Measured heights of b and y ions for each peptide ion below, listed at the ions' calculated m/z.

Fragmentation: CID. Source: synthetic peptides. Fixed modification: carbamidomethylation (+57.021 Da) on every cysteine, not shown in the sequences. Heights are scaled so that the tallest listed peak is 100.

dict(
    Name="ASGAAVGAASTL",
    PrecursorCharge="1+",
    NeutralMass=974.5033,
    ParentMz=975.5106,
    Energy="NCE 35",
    peaks=[
    (656.336, 100, "b9"),
    (844.416, 60, "b11"),
    (743.368, 53, "b10"),
    (585.299, 46, "b8"),
    (618.346, 31, "y7"),
    (519.277, 26, "y6"),
    (689.383, 15, "y8"),
    (457.241, 11, "b6"),
    (817.441, 10, "y10"),
    (514.262, 9, "b7"),
    (760.420, 2, "y9"),
    (904.473, 1, "y11")
]
)

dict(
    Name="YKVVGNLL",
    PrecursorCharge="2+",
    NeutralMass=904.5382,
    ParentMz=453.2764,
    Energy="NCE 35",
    peaks=[
    (515.319, 100, "y5"),
    (416.250, 95, "y4"),
    (387.729, 81, "b7++"),
    (774.451, 67, "b7"),
    (391.234, 38, "b3"),
    (490.302, 24, "b4"),
    (661.367, 24, "b6"),
    (245.186, 19, "y2"),
    (132.102, 10, "y1"),
    (292.166, 10, "b2"),
    (359.229, 10, "y3"),
    (547.324, 10, "b5"),
    (614.387, 5, "y6")
]
)

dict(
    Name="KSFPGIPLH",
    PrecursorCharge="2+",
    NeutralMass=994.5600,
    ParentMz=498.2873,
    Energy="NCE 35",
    peaks=[
    (633.372, 100, "y6"),
    (366.214, 93, "y3"),
    (840.498, 79, "b8"),
    (630.361, 54, "b6"),
    (867.472, 54, "y8"),
    (156.077, 45, "y1"),
    (780.440, 26, "y7"),
    (363.203, 17, "b3"),
    (390.724, 11, "y7++"),
    (479.298, 10, "y4"),
    (536.319, 10, "y5"),
    (317.190, 9, "y6++"),
    (216.134, 6, "b2"),
    (269.161, 6, "y2"),
    (315.684, 6, "b6++"),
    (364.211, 4, "b7++"),
    (268.663, 3, "y5++"),
    (420.753, 3, "b8++"),
    (460.255, 3, "b4"),
    (727.414, 3, "b7"),
    (517.277, 2, "b5"),
    (434.240, 1, "y8++")
]
)

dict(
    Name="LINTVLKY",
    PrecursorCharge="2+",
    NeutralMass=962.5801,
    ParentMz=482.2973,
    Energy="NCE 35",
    peaks=[
    (782.513, 100, "b7"),
    (737.419, 90, "y6"),
    (182.081, 74, "y1"),
    (391.760, 41, "b7++"),
    (423.260, 32, "y3"),
    (654.419, 32, "b6"),
    (227.175, 31, "b2"),
    (541.334, 24, "b5"),
    (310.176, 21, "y2"),
    (623.376, 15, "y5"),
    (425.755, 13, "y7++"),
    (522.329, 11, "y4"),
    (341.218, 10, "b3"),
    (369.213, 10, "y6++"),
    (442.266, 9, "b4"),
    (850.503, 5, "y7"),
    (312.192, 1, "y5++")
]
)

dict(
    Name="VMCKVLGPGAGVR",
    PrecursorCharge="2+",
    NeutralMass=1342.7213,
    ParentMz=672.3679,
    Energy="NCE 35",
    peaks=[
    (613.342, 100, "y7"),
    (726.426, 95, "y8"),
    (557.313, 56, "y11++"),
    (825.494, 53, "y9"),
    (731.394, 44, "b6"),
    (618.310, 40, "b5"),
    (556.320, 35, "y6"),
    (788.416, 17, "b7"),
    (391.147, 15, "b3"),
    (519.242, 15, "b4"),
    (953.589, 15, "y10"),
    (622.834, 13, "y12++"),
    (1113.620, 8, "y11"),
    (477.298, 5, "y10++"),
    (1169.617, 4, "b12"),
    (331.209, 3, "y3"),
    (402.246, 3, "y4"),
    (1013.527, 3, "b10"),
    (459.267, 2, "y5"),
    (231.116, 1, "b2"),
    (363.716, 1, "y8++"),
    (413.251, 1, "y9++")
]
)

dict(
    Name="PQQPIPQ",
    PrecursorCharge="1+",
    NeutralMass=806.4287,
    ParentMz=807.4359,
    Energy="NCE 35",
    peaks=[
    (564.314, 100, "b5"),
    (354.177, 38, "b3"),
    (454.266, 29, "y4"),
    (244.129, 13, "y2"),
    (582.325, 11, "y5"),
    (661.367, 10, "b6"),
    (451.230, 5, "b4")
]
)

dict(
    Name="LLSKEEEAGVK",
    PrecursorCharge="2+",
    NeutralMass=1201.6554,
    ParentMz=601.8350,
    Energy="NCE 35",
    peaks=[
    (488.751, 100, "y9++"),
    (976.495, 81, "y9"),
    (761.368, 64, "y7"),
    (545.293, 40, "y10++"),
    (374.240, 28, "y4"),
    (632.325, 21, "y6"),
    (889.463, 18, "y8"),
    (1056.557, 18, "b10"),
    (829.430, 16, "b7"),
    (503.282, 12, "y5"),
    (445.235, 11, "y8++"),
    (227.175, 10, "b2"),
    (571.345, 9, "b5"),
    (957.489, 7, "b9"),
    (700.388, 6, "b6"),
    (900.467, 5, "b8"),
    (303.203, 4, "y3"),
    (314.207, 4, "b3"),
    (442.302, 3, "b4"),
    (246.181, 2, "y2"),
    (1089.579, 2, "y10"),
    (450.737, 1, "b8++"),
    (528.782, 1, "b10++")
]
)

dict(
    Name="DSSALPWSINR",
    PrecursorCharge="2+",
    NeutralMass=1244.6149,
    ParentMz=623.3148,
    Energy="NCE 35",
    peaks=[
    (772.410, 100, "y6"),
    (474.219, 44, "b5"),
    (565.801, 19, "y10++"),
    (885.494, 9, "y7"),
    (361.135, 6, "b4"),
    (489.278, 5, "y4"),
    (522.285, 5, "y9++"),
    (675.357, 4, "y5"),
    (386.709, 3, "y6++"),
    (443.251, 3, "y7++"),
    (571.272, 3, "b6"),
    (757.352, 3, "b7"),
    (956.531, 3, "y8"),
    (957.468, 3, "b9"),
    (289.162, 2, "y2"),
    (402.246, 2, "y3"),
    (844.384, 2, "b8"),
    (1071.510, 2, "b10"),
    (478.769, 1, "y8++")
]
)

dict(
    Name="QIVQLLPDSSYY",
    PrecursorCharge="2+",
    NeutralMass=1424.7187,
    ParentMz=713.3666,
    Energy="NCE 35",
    peaks=[
    (695.445, 100, "b6"),
    (731.288, 86, "y6"),
    (582.361, 16, "b5"),
    (844.372, 15, "y7"),
    (469.277, 4, "b4"),
    (1081.589, 4, "b10"),
    (1244.652, 3, "b11"),
    (341.218, 2, "b3"),
    (345.145, 2, "y2"),
    (432.177, 2, "y3"),
    (994.557, 2, "b9"),
    (1085.515, 2, "y9"),
    (907.525, 1, "b8"),
    (957.456, 1, "y8"),
    (1184.583, 1, "y10")
]
)

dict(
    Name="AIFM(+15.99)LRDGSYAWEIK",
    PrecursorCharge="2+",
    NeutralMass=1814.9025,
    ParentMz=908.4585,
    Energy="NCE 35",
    peaks=[
    (863.444, 100, "b7"),
    (1241.598, 83, "b11"),
    (1556.720, 83, "b13"),
    (778.864, 67, "b13++"),
    (816.398, 50, "y13++"),
    (953.473, 50, "y8"),
    (1427.678, 50, "b12"),
    (1669.804, 50, "b14"),
    (575.319, 33, "y4"),
    (612.804, 33, "y10++"),
    (646.356, 33, "y5"),
    (714.342, 33, "b12++"),
    (809.419, 33, "y6"),
    (835.406, 33, "b14++"),
    (1170.561, 33, "b10"),
    (621.303, 17, "b11++"),
    (742.864, 17, "y12++"),
    (872.940, 17, "y14++"),
    (1068.500, 17, "y9")
]
)